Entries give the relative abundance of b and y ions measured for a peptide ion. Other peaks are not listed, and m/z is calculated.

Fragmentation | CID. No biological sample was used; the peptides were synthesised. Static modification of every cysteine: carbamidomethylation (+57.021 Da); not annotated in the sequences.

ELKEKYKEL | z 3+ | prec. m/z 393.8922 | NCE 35
132.102 5 y1
186.118 1 b3 2+
195.123 1 y3 2+
243.134 3 b2
261.145 1 y2
276.655 19 y4 2+
340.703 10 y5 2+
371.229 2 b3
396.219 2 b6 2+
405.224 4 y6 2+
460.266 1 b7 2+
469.271 9 y7 2+
500.271 1 b4
524.787 100 b8 2+
552.303 8 y4
628.366 1 b5
680.398 1 y5
791.430 1 b6
937.535 1 y7

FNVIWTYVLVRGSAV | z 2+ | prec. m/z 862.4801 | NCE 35
262.119 5 b2
333.177 8 y4
361.187 9 b3
474.271 9 b4
482.285 6 y9 2+
489.278 46 y5
588.346 35 y6
660.350 2 b5
682.390 1 y12 2+
696.395 21 b11 2+
701.430 36 y7
724.906 4 b12 2+
761.398 13 b6
768.422 50 b13 2+
800.499 24 y8
803.941 100 b14 2+
924.461 8 b7
963.562 12 y9
1023.530 14 b8
1064.610 30 y10
1136.614 24 b9
1235.682 26 b10
1250.689 28 y11
1363.773 8 y12
1391.783 40 b11
1448.805 2 b12

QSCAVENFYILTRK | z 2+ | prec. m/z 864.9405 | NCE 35
303.214 18 y2
376.129 11 b3
404.262 26 y3
447.166 10 b4
517.346 63 y4
546.234 13 b5
592.327 10 y9 2+
630.430 47 y5
641.861 14 y10 2+
675.277 15 b6
677.380 16 y11 2+
757.395 70 y12 2+
789.320 38 b7
791.888 89 b13 2+
793.493 54 y6
936.388 6 b8
940.561 35 y7
1054.604 72 y8
1099.451 9 b9
1183.647 100 y9
1212.535 13 b10
1282.715 37 y10
1325.620 6 b11
1353.753 15 y11
1426.667 3 b12
1513.783 8 y12
1582.768 5 b13
1600.815 4 y13

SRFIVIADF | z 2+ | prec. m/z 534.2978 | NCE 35
166.086 30 y1
244.140 1 b2
281.113 42 y2
352.150 40 y3
358.726 9 b6 2+
391.209 3 b3
394.245 8 b7 2+
451.758 82 b8 2+
465.234 42 y4
504.293 21 b4
564.303 11 y5
603.361 53 b5
677.387 3 y6
716.445 100 b6
787.482 60 b7
824.455 3 y7
902.509 65 b8
980.556 1 y8

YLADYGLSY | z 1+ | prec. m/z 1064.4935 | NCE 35
348.192 1 b3
382.197 1 y3
439.219 1 y4
463.219 9 b4
602.282 14 y5
626.282 19 b5
683.304 24 b6
717.309 7 y6
788.346 10 y7
796.388 100 b7
883.420 76 b8
901.430 2 y8

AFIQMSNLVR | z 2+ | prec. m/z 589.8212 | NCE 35
175.119 11 y1
219.113 21 b2
274.187 23 y2
332.197 25 b3
360.197 2 y6 2+
387.271 19 y3
424.226 11 y7 2+
460.255 19 b4
480.768 100 y8 2+
501.314 50 y4
554.303 13 y9 2+
591.296 1 b5
678.328 28 b6
719.387 82 y6
792.371 8 b7
847.445 94 y7
905.455 17 b8
960.530 32 y8
1004.523 22 b9

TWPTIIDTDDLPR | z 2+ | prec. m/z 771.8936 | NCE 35
272.172 2 y2
288.134 7 b2
385.187 2 b3
385.256 2 y3
486.235 1 b4
500.283 1 y4
529.280 1 y9 2+
579.804 1 y10 2+
599.319 4 b5
615.310 1 y5
628.330 100 y11 2+
712.403 4 b6
716.357 3 y6
721.370 1 y12 2+
827.430 1 b7
831.384 9 y7
928.477 1 b8
944.468 16 y8
1043.504 2 b9
1057.552 3 y9
1158.531 3 b10
1158.600 3 y10
1255.653 30 y11
1271.615 2 b11
1368.668 2 b12